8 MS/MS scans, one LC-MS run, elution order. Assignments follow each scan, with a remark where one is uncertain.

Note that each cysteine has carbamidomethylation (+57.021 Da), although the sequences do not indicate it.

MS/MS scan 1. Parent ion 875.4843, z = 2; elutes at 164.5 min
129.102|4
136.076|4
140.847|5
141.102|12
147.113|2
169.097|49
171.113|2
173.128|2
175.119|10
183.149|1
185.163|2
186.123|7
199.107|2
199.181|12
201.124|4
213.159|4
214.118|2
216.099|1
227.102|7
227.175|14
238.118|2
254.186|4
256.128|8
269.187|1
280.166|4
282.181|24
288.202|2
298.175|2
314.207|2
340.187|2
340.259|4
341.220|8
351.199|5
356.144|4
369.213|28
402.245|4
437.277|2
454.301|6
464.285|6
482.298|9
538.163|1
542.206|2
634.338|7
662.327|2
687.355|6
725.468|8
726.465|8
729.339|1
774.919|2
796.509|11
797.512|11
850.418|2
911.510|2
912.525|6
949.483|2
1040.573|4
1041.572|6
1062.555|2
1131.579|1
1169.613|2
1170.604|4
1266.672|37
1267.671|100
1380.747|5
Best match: LSPALPEEDAPIINIR at M+2
Match probability: 0.99
Next best: nothing close
Fragment assignments:
129.102|4 "unknown"
136.076|4 "unknown"
140.847|5 "unknown"
141.102|12 "unknown"
147.113|2 "unknown"
169.097|49 "unknown"
171.113|2 "unknown"
173.128|2 "a2+"
175.119|10 "y1+"
183.149|1 "unknown"
185.163|2 "unknown"
186.123|7 "unknown"
199.107|2 "unknown"
199.181|12 "unknown"
201.124|4 "b2+"
213.159|4 "unknown"
214.118|2 "unknown"
216.099|1 "unknown"
227.102|7 "unknown"
227.175|14 "unknown"
238.118|2 "int(SPA-H2O)"
254.186|4 "unknown"
256.128|8 "int(SPA)"
269.187|1 "unknown"
280.166|4 "b3-H2O+"
282.181|24 "int(PAL)"
288.202|2 "y2+"
298.175|2 "b3+"
314.207|2 "unknown"
340.187|2 "int(LPE)"
340.259|4 "unknown"
341.220|8 "a4+"
351.199|5 "b4-H2O+"
356.144|4 "int(PEE)"
369.213|28 "b4+"
402.245|4 "y3+"
437.277|2 "unknown"
454.301|6 "a5+"
464.285|6 "b5-H2O+"
482.298|9 "b5+"
538.163|1 "unknown"
542.206|2 "int(PEEDA)"
634.338|7 "unknown"
662.327|2 "unknown"
687.355|6 "unknown"
725.468|8 "y6+"
726.465|8 "y6+ 13C"
729.339|1 "unknown"
774.919|2 "unknown"
796.509|11 "y7+"
797.512|11 "y7+ 13C"
850.418|2 "unknown"
911.510|2 "unknown"
912.525|6 "unknown"
949.483|2 "unknown"
1040.573|4 "y9+"
1041.572|6 "y9+ 13C"
1062.555|2 "unknown"
1131.579|1 "unknown"
1169.613|2 "y10+"
1170.604|4 "unknown"
1266.672|37 "y11+"
1267.671|100 "y11+ 13C"
1380.747|5 "unknown"

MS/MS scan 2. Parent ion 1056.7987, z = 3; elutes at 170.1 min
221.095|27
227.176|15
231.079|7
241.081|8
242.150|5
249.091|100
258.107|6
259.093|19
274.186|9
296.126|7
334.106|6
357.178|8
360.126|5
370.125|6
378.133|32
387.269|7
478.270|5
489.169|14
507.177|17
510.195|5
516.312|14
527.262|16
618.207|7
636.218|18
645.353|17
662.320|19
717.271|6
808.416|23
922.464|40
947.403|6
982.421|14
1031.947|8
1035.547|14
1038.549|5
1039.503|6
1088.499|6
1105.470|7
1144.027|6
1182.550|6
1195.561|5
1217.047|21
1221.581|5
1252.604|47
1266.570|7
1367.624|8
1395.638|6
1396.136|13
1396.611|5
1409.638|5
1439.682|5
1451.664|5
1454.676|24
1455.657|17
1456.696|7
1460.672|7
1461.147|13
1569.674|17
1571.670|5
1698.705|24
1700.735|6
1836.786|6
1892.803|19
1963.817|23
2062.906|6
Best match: M[+15.9949]TEEEVEQLVAGHEDSN[+0.9840]GCINYEELVR at M+1
Match probability: 0.90
Next best: nothing close
Fragment assignments:
221.095|27 "a2+"
227.176|15 "unknown"
231.079|7 "b2-H2O+"
241.081|8 "int(EE-H2O)"
242.150|5 "int(QL)"
249.091|100 "b2+"
258.107|6 "int(EQ)"
259.093|19 "int(EE)"
274.186|9 "y2+"
296.126|7 "unknown"
334.106|6 "unknown"
357.178|8 "int(VEQ)"
360.126|5 "b3-H2O+"
370.125|6 "unknown"
378.133|32 "b3+"
387.269|7 "y3+"
478.270|5 "unknown"
489.169|14 "b4-H2O+"
507.177|17 "b4+"
510.195|5 "unknown"
516.312|14 "y4+"
527.262|16 "unknown"
618.207|7 "b5-H2O+"
636.218|18 "b5+"
645.353|17 "y5+"
662.320|19 "unknown"
717.271|6 "b6-H2O+"
808.416|23 "y6+"
922.464|40 "y7+"
947.403|6 "unknown"
982.421|14 "y17++"
1031.947|8 "y18++"
1035.547|14 "y8+"
1038.549|5 "unknown"
1039.503|6 "unknown"
1088.499|6 "y19++"
1105.470|7 "b9+"
1144.027|6 "y20-NH3++"
1182.550|6 "unknown"
1195.561|5 "y9+"
1217.047|21 "y21++"
1221.581|5 "unknown"
1252.604|47 "y10+"
1266.570|7 "y22++"
1367.624|8 "y11+"
1395.638|6 "y24++"
1396.136|13 "y24++ 13C"
1396.611|5 "unknown"
1409.638|5 "unknown"
1439.682|5 "unknown"
1451.664|5 "b13-H2O+"
1454.676|24 "y12+"
1455.657|17 "unknown"
1456.696|7 "unknown"
1460.672|7 "unknown"
1461.147|13 "unknown"
1569.674|17 "y13+"
1571.670|5 "unknown"
1698.705|24 "y14+"
1700.735|6 "unknown"
1836.786|6 "unknown"
1892.803|19 "y16+"
1963.817|23 "y17+"
2062.906|6 "y18+"

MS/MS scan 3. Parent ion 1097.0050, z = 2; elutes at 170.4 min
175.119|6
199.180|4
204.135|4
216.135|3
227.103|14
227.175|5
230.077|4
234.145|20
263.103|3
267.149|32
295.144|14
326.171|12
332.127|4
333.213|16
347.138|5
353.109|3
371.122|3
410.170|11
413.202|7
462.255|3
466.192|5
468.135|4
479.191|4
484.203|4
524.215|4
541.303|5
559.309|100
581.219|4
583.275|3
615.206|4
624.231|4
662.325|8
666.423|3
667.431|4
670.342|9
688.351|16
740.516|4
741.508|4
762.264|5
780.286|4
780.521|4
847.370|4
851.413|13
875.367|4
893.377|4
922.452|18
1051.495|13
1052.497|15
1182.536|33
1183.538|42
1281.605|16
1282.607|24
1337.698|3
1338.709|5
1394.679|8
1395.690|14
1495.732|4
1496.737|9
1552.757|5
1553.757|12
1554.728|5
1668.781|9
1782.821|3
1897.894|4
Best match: FFDNN[+0.9840]GTLVMEAYEPEVSK at M+2
Match probability: 0.85
Next best: anything else 0.15
Fragment assignments:
175.119|6 "unknown"
199.180|4 "unknown"
204.135|4 "unknown"
216.135|3 "y2-H2O+"
227.103|14 "int(EP)"
227.175|5 "unknown"
230.077|4 "int(DN)"
234.145|20 "y2+"
263.103|3 "int(FD)"
267.149|32 "a2+"
295.144|14 "b2+"
326.171|12 "int(PEV)"
332.127|4 "int(MEA)"
333.213|16 "y3+"
347.138|5 "unknown"
353.109|3 "unknown"
371.122|3 "unknown"
410.170|11 "b3+"
413.202|7 "int(PEVS)"
462.255|3 "y4+"
466.192|5 "unknown"
468.135|4 "unknown"
479.191|4 "unknown"
484.203|4 "unknown"
524.215|4 "b4+"
541.303|5 "y5-H2O+"
559.309|100 "y5+"
581.219|4 "unknown"
583.275|3 "unknown"
615.206|4 "unknown"
624.231|4 "unknown"
662.325|8 "unknown"
666.423|3 "unknown"
667.431|4 "unknown"
670.342|9 "y6-H2O+"
688.351|16 "y6+"
740.516|4 "unknown"
741.508|4 "unknown"
762.264|5 "unknown"
780.286|4 "b7-NH3+"
780.521|4 "unknown"
847.370|4 "unknown"
851.413|13 "y7+"
875.367|4 "unknown"
893.377|4 "unknown"
922.452|18 "y8+"
1051.495|13 "y9+"
1052.497|15 "y9+ 13C"
1182.536|33 "y10+"
1183.538|42 "y10+ 13C"
1281.605|16 "y11+"
1282.607|24 "y11+ 13C"
1337.698|3 "unknown"
1338.709|5 "unknown"
1394.679|8 "y12+"
1395.690|14 "y12+ 13C"
1495.732|4 "y13+"
1496.737|9 "y13+ 13C"
1552.757|5 "y14+"
1553.757|12 "y14+ 13C"
1554.728|5 "unknown"
1668.781|9 "unknown"
1782.821|3 "unknown"
1897.894|4 "unknown"

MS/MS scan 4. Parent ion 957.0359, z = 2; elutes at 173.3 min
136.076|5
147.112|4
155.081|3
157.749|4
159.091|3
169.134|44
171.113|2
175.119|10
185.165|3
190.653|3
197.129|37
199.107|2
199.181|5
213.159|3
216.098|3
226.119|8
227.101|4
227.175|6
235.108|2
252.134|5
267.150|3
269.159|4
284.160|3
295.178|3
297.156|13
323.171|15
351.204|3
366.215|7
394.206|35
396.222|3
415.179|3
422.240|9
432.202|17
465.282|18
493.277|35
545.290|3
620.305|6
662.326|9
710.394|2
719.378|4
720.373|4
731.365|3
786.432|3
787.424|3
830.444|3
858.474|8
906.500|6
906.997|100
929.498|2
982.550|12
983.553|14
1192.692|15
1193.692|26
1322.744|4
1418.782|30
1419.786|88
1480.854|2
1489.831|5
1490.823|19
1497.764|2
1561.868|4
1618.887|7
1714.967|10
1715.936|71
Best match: VPPGAAPEPLPVQLLPCR at M+2
Match probability: 0.70
Next best: VPPGAAPEPLPVQ[+0.9840]LLPCR at M+1 0.25
Fragment assignments (top candidate):
136.076|5 "unknown"
147.112|4 "unknown"
155.081|3 "unknown"
157.749|4 "unknown"
159.091|3 "unknown"
169.134|44 "a2+"
171.113|2 "unknown"
175.119|10 "y1+"
185.165|3 "unknown"
190.653|3 "unknown"
197.129|37 "b2+"
199.107|2 "unknown"
199.181|5 "unknown"
213.159|3 "unknown"
216.098|3 "unknown"
226.119|8 "int(PGA)"
227.101|4 "unknown"
227.175|6 "unknown"
235.108|2 "unknown"
252.134|5 "int(PPG)"
267.150|3 "unknown"
269.159|4 "unknown"
284.160|3 "unknown"
295.178|3 "unknown"
297.156|13 "int(PGAA)"
323.171|15 "int(PPGA)"
351.204|3 "b4+"
366.215|7 "unknown"
394.206|35 "int(PPGAA)"
396.222|3 "unknown"
415.179|3 "y3-NH3+"
422.240|9 "b5+"
432.202|17 "y3+"
465.282|18 "a6+"
493.277|35 "b6+"
545.290|3 "y4+"
620.305|6 "unknown"
662.326|9 "unknown"
710.394|2 "unknown"
719.378|4 "b8+"
720.373|4 "unknown"
731.365|3 "unknown"
786.432|3 "y6+"
787.424|3 "unknown"
830.444|3 "unknown"
858.474|8 "unknown"
906.500|6 "y17++"
906.997|100 "y17++ 13C"
929.498|2 "unknown"
982.550|12 "y8+"
983.553|14 "y8+ 13C"
1192.692|15 "y10+"
1193.692|26 "y10+ 13C"
1322.744|4 "unknown"
1418.782|30 "y12+"
1419.786|88 "y12+ 13C"
1480.854|2 "unknown"
1489.831|5 "y13+"
1490.823|19 "y13+ 13C"
1497.764|2 "unknown"
1561.868|4 "unknown"
1618.887|7 "unknown"
1714.967|10 "unknown"
1715.936|71 "unknown"

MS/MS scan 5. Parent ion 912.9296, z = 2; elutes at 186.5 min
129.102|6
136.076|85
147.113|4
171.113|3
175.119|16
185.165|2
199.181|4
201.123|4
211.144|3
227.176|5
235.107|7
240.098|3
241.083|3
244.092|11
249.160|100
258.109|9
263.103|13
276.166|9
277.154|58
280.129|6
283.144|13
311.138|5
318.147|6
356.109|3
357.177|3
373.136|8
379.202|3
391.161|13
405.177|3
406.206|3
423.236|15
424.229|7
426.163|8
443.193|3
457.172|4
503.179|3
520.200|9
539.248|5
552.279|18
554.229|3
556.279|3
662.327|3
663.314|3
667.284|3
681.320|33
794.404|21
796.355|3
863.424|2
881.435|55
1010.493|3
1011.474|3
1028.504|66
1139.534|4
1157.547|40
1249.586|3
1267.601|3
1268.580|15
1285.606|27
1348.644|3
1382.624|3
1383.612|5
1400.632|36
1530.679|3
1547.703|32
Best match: LYFDQEFSIEEFTR at M+1
Match probability: 0.99
Next best: nothing close
Fragment assignments:
129.102|6 "unknown"
136.076|85 "Y immonium"
147.113|4 "unknown"
171.113|3 "unknown"
175.119|16 "y1+"
185.165|2 "unknown"
199.181|4 "unknown"
201.123|4 "int(SI)"
211.144|3 "unknown"
227.176|5 "unknown"
235.107|7 "int(FS)"
240.098|3 "int(QE-H2O)"
241.083|3 "unknown"
244.092|11 "int(DQ)"
249.160|100 "a2+"
258.109|9 "int(QE)"
263.103|13 "int(FD)"
276.166|9 "y2+"
277.154|58 "b2+"
280.129|6 "unknown"
283.144|13 "int(YF-CO)"
311.138|5 "int(YF)"
318.147|6 "unknown"
356.109|3 "unknown"
357.177|3 "unknown"
373.136|8 "int(DQE)"
379.202|3 "unknown"
391.161|13 "int(FDQ)"
405.177|3 "int(QEF)"
406.206|3 "unknown"
423.236|15 "y3+"
424.229|7 "unknown"
426.163|8 "int(YFD)"
443.193|3 "unknown"
457.172|4 "unknown"
503.179|3 "unknown"
520.200|9 "int(FDQE)"
539.248|5 "b4+"
552.279|18 "y4+"
554.229|3 "unknown"
556.279|3 "unknown"
662.327|3 "unknown"
663.314|3 "y5-H2O+"
667.284|3 "unknown"
681.320|33 "y5+"
794.404|21 "y6+"
796.355|3 "b6+"
863.424|2 "y7-H2O+"
881.435|55 "y7+"
1010.493|3 "y8-H2O+"
1011.474|3 "y8-NH3+"
1028.504|66 "y8+"
1139.534|4 "y9-H2O+"
1157.547|40 "y9+"
1249.586|3 "unknown"
1267.601|3 "y10-H2O+"
1268.580|15 "y10-NH3+"
1285.606|27 "y10+"
1348.644|3 "unknown"
1382.624|3 "y11-H2O+"
1383.612|5 "b11-H2O+"
1400.632|36 "y11+"
1530.679|3 "b12-H2O+"
1547.703|32 "y12+"

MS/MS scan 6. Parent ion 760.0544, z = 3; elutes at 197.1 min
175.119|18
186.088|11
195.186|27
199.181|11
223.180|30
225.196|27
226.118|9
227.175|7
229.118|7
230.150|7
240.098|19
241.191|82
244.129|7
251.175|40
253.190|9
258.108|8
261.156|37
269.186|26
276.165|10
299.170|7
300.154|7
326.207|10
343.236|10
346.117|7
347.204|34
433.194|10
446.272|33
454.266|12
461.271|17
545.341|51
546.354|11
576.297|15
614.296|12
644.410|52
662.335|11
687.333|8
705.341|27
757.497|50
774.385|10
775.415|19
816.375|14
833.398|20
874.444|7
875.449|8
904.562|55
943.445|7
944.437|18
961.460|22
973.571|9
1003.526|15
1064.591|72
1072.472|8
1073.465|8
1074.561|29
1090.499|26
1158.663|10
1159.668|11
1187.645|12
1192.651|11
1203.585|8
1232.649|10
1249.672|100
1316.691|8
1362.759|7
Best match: KTPMGFILDALEQQEDSINK at M+1
Match probability: 0.99
Next best: nothing close
Fragment assignments:
175.119|18 "unknown"
186.088|11 "unknown"
195.186|27 "unknown"
199.181|11 "unknown"
223.180|30 "unknown"
225.196|27 "unknown"
226.118|9 "unknown"
227.175|7 "unknown"
229.118|7 "unknown"
230.150|7 "b2+"
240.098|19 "unknown"
241.191|82 "unknown"
244.129|7 "y2-NH3+"
251.175|40 "unknown"
253.190|9 "unknown"
258.108|8 "unknown"
261.156|37 "y2+"
269.186|26 "unknown"
276.165|10 "unknown"
299.170|7 "unknown"
300.154|7 "int(LDA)"
326.207|10 "unknown"
343.236|10 "unknown"
346.117|7 "unknown"
347.204|34 "unknown"
433.194|10 "unknown"
446.272|33 "unknown"
454.266|12 "unknown"
461.271|17 "y4+"
545.341|51 "unknown"
546.354|11 "unknown"
576.297|15 "y5+"
614.296|12 "unknown"
644.410|52 "unknown"
662.335|11 "b6+"
687.333|8 "y6-H2O+"
705.341|27 "y6+"
757.497|50 "unknown"
774.385|10 "unknown"
775.415|19 "b7+"
816.375|14 "y7-NH3+"
833.398|20 "y7+"
874.444|7 "unknown"
875.449|8 "unknown"
904.562|55 "unknown"
943.445|7 "y8-H2O+"
944.437|18 "y8-NH3+"
961.460|22 "y8+"
973.571|9 "unknown"
1003.526|15 "b9+"
1064.591|72 "unknown"
1072.472|8 "unknown"
1073.465|8 "y9-NH3+"
1074.561|29 "b10+"
1090.499|26 "y9+"
1158.663|10 "unknown"
1159.668|11 "unknown"
1187.645|12 "b11+"
1192.651|11 "unknown"
1203.585|8 "y10+"
1232.649|10 "unknown"
1249.672|100 "unknown"
1316.691|8 "b12+"
1362.759|7 "unknown"

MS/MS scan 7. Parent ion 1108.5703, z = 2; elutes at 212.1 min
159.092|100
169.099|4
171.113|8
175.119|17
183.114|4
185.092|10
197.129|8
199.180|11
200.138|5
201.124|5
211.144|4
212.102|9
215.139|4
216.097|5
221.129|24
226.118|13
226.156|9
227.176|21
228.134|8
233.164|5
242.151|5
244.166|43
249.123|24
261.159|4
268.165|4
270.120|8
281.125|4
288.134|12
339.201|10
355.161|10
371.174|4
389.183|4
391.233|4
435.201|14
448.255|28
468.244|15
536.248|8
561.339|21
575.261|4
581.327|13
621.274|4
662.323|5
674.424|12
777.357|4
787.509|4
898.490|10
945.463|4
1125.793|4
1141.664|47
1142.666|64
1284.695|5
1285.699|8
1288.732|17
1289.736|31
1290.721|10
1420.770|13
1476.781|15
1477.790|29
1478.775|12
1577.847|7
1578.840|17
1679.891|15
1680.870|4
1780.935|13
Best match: TFWTTTGMFPQELIIGFPK at M+2
Match probability: 0.99
Next best: nothing close
Fragment assignments:
159.092|100 "W immonium"
169.099|4 "unknown"
171.113|8 "int(IG)"
175.119|17 "unknown"
183.114|4 "unknown"
185.092|10 "unknown"
197.129|8 "unknown"
199.180|11 "int(LI-CO)"
200.138|5 "unknown"
201.124|5 "unknown"
211.144|4 "unknown"
212.102|9 "unknown"
215.139|4 "unknown"
216.097|5 "unknown"
221.129|24 "a2+"
226.118|13 "int(PQ)"
226.156|9 "y2-H2O+"
227.176|21 "int(LI)"
228.134|8 "unknown"
233.164|5 "unknown"
242.151|5 "unknown"
244.166|43 "y2+"
249.123|24 "b2+"
261.159|4 "unknown"
268.165|4 "unknown"
270.120|8 "unknown"
281.125|4 "unknown"
288.134|12 "int(WT)"
339.201|10 "unknown"
355.161|10 "int(PQE)"
371.174|4 "int(WTT-H2O)"
389.183|4 "int(WTT)"
391.233|4 "y3+"
435.201|14 "b3+"
448.255|28 "y4+"
468.244|15 "int(PQEL)"
536.248|8 "b4+"
561.339|21 "y5+"
575.261|4 "unknown"
581.327|13 "int(PQELI)"
621.274|4 "unknown"
662.323|5 "unknown"
674.424|12 "y6+"
777.357|4 "b7-H2O+"
787.509|4 "y7+"
898.490|10 "unknown"
945.463|4 "unknown"
1125.793|4 "unknown"
1141.664|47 "y10+"
1142.666|64 "y10+ 13C"
1284.695|5 "unknown"
1285.699|8 "unknown"
1288.732|17 "y11+"
1289.736|31 "y11+ 13C"
1290.721|10 "unknown"
1420.770|13 "unknown"
1476.781|15 "y13+"
1477.790|29 "y13+ 13C"
1478.775|12 "unknown"
1577.847|7 "y14+"
1578.840|17 "y14+ 13C"
1679.891|15 "unknown"
1680.870|4 "unknown"
1780.935|13 "unknown"

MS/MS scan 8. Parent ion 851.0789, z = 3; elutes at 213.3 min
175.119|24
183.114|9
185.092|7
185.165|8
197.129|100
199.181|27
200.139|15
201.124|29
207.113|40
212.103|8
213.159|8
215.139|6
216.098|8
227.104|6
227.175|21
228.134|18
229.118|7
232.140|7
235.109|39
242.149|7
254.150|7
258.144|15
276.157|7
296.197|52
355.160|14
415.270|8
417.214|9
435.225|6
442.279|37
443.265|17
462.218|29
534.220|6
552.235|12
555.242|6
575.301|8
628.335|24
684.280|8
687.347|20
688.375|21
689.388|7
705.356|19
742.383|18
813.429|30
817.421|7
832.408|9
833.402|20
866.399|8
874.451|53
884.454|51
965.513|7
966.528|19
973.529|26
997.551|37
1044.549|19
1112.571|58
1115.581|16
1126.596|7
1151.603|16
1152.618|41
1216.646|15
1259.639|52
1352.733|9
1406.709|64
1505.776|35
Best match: TTDSFPEQAEQVTAAVGELLGEEK at M+2
Match probability: 0.70
Next best: TTDSFPEQAEQ[+0.9840]VTAAVGELLGEEK at M+1 0.10; TTDSFPEQ[+0.9840]AEQVTAAVGELLGEEK at M+1 0.10
Fragment assignments (top candidate):
175.119|24 "unknown"
183.114|9 "unknown"
185.092|7 "b2-H2O+"
185.165|8 "unknown"
197.129|100 "unknown"
199.181|27 "unknown"
200.139|15 "unknown"
201.124|29 "unknown"
207.113|40 "unknown"
212.103|8 "unknown"
213.159|8 "unknown"
215.139|6 "unknown"
216.098|8 "unknown"
227.104|6 "unknown"
227.175|21 "unknown"
228.134|18 "int(AVG)"
229.118|7 "unknown"
232.140|7 "unknown"
235.109|39 "unknown"
242.149|7 "int(AAV)"
254.150|7 "unknown"
258.144|15 "y2-H2O+"
276.157|7 "y2+"
296.197|52 "unknown"
355.160|14 "int(PEQ)"
415.270|8 "unknown"
417.214|9 "unknown"
435.225|6 "unknown"
442.279|37 "unknown"
443.265|17 "unknown"
462.218|29 "y4+"
534.220|6 "b5-H2O+"
552.235|12 "b5+"
555.242|6 "int(PEQAE)"
575.301|8 "y5+"
628.335|24 "unknown"
684.280|8 "unknown"
687.347|20 "unknown"
688.375|21 "y6+"
689.388|7 "unknown"
705.356|19 "unknown"
742.383|18 "unknown"
813.429|30 "y16-H2O++"
817.421|7 "y7+"
832.408|9 "unknown"
833.402|20 "unknown"
866.399|8 "unknown"
874.451|53 "y8+"
884.454|51 "unknown"
965.513|7 "unknown"
966.528|19 "unknown"
973.529|26 "y9+"
997.551|37 "unknown"
1044.549|19 "y10+"
1112.571|58 "unknown"
1115.581|16 "y11+"
1126.596|7 "unknown"
1151.603|16 "unknown"
1152.618|41 "unknown"
1216.646|15 "y12+"
1259.639|52 "unknown"
1352.733|9 "unknown"
1406.709|64 "unknown"
1505.776|35 "unknown"

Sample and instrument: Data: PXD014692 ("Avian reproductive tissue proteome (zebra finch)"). Sample: Taeniopygia guttata. Recorded for this sample: run type: fraction series; extract: RIPA buffer protein extract, SDS-PAGE in-gel tryptic digest. Digestion enzyme: trypsin. Spectra were recorded on Q Exactive using HCD fragmentation.